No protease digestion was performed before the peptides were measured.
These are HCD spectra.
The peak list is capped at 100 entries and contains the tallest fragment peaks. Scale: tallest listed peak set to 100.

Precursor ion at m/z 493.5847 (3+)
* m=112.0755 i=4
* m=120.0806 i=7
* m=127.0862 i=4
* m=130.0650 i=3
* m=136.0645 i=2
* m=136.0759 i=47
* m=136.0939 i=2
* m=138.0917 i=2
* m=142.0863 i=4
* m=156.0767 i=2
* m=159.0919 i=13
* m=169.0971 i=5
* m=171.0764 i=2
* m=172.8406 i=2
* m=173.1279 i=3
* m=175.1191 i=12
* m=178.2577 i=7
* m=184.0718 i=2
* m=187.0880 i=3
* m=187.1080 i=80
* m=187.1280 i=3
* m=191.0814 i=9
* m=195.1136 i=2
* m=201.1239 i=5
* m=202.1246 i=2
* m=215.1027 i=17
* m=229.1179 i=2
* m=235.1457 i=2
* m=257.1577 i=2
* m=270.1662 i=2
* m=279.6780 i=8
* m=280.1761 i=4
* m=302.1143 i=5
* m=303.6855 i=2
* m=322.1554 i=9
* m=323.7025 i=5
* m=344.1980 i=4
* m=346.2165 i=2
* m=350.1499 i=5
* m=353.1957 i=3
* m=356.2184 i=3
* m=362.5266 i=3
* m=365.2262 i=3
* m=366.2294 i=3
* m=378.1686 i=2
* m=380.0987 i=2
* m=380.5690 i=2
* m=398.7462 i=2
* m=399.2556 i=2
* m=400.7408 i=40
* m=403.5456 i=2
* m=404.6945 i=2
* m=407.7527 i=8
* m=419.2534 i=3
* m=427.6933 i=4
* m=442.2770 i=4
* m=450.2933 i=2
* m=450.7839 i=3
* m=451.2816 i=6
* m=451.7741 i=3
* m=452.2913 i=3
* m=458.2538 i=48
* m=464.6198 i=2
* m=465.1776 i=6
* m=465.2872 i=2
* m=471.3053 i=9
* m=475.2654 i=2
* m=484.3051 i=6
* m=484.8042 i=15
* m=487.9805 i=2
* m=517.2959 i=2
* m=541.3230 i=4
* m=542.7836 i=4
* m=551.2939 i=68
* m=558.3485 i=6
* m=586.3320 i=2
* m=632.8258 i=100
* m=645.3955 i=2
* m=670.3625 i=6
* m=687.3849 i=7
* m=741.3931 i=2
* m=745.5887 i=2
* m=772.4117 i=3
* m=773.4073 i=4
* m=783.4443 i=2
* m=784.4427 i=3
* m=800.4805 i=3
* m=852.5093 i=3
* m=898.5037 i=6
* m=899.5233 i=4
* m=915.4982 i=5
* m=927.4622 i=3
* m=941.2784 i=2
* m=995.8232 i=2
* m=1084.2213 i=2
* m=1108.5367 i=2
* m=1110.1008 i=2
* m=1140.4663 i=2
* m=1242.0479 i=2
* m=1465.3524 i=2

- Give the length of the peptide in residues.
  A total of 12 residues.

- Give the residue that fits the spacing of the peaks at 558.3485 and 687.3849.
  The two peaks differ by 129.0364; this matches glutamate (E), residue mass 129.0426.

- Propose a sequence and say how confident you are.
  DVYWDIEGAVRR
ID confidence: firm, 99%

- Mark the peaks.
  136.0759 is immonium Y, 159.0919 is immonium W, 175.1191 is y1, 187.1080 is a2, 201.1239 is int(DI-CO), 215.1027 is b2, 229.1179 is int(DI), 279.6780 is y5^2, 302.1143 is int(WD), 322.1554 is int(YW-CO), 344.1980 is y6^2, 350.1499 is int(YW), 378.1686 is b3, 400.7408 is y7^2, 458.2538 is y8^2, 465.1776 is int(YWD), 484.3051 is y4-NH3, 541.3230 is y5-NH3, 542.7836 is y9-NH3^2, 551.2939 is y9^2, 558.3485 is y5, 632.8258 is y10^2, 670.3625 is y6-NH3, 687.3849 is y6, 783.4443 is y7-NH3, 800.4805 is y7, 915.4982 is y8

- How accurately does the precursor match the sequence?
  We calculate m/z 493.5844, so the error is +0.6 ppm.

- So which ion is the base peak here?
  The m/z 632.8258 peak is y10^2, meaning the last 10 residues (YWDIEGAVRR), charge 2+.

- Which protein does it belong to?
  GPI-anchor transamidase component PIGS (PIGS, Q96S52), residues 242 to 253.